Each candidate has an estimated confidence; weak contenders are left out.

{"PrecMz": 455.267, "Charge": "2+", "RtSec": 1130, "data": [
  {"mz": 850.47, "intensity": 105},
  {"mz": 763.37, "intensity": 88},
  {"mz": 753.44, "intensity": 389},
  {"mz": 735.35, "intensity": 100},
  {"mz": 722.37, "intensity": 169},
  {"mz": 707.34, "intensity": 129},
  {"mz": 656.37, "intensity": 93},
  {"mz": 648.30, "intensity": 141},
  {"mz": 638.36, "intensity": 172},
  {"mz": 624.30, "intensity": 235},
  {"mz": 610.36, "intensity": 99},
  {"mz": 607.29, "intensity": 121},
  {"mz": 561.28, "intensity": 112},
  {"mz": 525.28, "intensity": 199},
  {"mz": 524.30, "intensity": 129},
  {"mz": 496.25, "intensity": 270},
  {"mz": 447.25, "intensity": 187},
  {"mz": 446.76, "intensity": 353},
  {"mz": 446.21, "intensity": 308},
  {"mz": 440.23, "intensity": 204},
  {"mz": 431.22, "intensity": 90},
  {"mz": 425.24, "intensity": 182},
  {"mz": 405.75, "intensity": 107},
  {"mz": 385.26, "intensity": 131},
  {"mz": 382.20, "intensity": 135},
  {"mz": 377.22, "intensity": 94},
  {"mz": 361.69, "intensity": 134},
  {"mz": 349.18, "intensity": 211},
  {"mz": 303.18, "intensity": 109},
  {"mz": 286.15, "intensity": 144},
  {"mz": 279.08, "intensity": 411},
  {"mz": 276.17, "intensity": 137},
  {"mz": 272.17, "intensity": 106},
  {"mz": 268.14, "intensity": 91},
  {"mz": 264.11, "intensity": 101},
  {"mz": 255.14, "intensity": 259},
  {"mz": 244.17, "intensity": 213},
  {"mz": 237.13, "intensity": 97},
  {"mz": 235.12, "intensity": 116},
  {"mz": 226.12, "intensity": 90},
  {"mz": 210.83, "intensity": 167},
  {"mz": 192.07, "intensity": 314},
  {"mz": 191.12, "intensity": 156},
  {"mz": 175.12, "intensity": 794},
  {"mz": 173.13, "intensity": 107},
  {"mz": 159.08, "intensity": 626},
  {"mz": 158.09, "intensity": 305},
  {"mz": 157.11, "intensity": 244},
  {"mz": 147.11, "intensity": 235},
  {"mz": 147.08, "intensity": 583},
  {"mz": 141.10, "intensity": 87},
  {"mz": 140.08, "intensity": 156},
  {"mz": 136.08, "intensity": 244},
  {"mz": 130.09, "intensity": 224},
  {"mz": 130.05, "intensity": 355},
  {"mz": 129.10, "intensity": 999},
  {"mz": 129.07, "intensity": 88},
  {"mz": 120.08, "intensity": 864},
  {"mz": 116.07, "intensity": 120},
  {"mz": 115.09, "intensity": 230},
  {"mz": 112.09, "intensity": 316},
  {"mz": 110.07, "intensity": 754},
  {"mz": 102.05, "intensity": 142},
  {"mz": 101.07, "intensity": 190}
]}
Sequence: RPAAELPR
Confidence in the match: 0.99
Mods: none; Elemental formula: C39H68N14O11; Theoretical neutral mass: 908.5192 Da; Neutral mass: 908.519 Da; Residues the ladder does not order: A3-E5
Peak identities:
* 102.05 = E immonium
* 112.09 = R-NH3 immonium
* 157.11 = y1-H2O
* 158.09 = y1-NH3
* 175.12 = y1
* 237.13 = b2-NH3
* 255.14 = y2-NH3
* 272.17 = y2
* 377.22 = y7++
* 385.26 = y3
* 525.28 = b5
* 610.36 = a6
* 638.36 = b6
* 656.37 = y6

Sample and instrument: Enzyme used for proteolysis: trypsin. The mass spectrometer was Q Exactive HF.